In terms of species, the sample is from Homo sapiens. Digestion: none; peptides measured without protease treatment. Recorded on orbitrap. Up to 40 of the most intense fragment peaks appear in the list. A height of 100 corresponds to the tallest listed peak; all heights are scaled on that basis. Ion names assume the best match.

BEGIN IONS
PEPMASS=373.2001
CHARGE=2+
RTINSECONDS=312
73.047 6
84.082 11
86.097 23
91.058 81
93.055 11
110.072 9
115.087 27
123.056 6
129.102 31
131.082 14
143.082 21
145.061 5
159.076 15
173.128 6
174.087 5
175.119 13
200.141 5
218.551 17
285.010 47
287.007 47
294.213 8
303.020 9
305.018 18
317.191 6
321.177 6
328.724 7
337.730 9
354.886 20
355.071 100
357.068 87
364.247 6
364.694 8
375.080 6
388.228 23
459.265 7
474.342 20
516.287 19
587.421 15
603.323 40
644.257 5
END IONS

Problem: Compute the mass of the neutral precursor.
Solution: Applying (m/z − 1.00728) × 2 yields 744.386 Da.

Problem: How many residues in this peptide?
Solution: 9 amino acid residues.

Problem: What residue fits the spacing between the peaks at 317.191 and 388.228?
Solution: Observed 71.037, residue mass 71.037, matched to alanine (A).

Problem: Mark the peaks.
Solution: a2 115.087 | b2 143.082 | y1 175.119 | y3 317.191 | precursor-NH3++ 364.694 | y4 388.228 | y5 459.265 | y6 516.287 | y7 603.323

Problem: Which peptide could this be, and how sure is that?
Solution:
1. AASGAAAAR, 0.99

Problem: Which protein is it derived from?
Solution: Nanos homolog 1 (NANOS1, Q8WY41), residues 197 to 205.

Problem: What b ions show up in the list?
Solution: b2.

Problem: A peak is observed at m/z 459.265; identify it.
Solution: For m/z 459.265, the assignment is y5: the last 5 residues (AAAAR), charge 1+.

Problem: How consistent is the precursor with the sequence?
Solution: Expected m/z 373.2012; deviation -3.0 ppm.